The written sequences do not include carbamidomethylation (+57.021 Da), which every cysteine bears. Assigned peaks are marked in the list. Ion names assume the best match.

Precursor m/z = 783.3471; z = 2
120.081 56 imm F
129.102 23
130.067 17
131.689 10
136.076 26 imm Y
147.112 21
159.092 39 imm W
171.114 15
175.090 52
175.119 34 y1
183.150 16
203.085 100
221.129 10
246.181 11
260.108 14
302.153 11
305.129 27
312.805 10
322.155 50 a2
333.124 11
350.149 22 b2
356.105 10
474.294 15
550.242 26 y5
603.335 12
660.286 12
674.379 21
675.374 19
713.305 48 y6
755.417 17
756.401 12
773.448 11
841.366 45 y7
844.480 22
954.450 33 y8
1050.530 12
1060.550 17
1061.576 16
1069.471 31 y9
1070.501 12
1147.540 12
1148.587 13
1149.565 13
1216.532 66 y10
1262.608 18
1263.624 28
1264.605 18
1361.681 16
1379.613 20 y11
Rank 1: WYFDLQYGGCTR
How sure: 0.99
Other possibilities: n/a
Mods: only the fixed ones | Molecular formula: C72H96N18O20S | Monoisotopic mass: 1564.6769 Da | Precursor error: +1.8 ppm | Explained intensity: 42% | Backbone bonds with an ion: 8 of 11 | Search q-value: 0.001 | Neutral mass: 1564.680 Da

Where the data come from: The proteins were cleaved with trypsin. The peptides were measured on Q Exactive HF.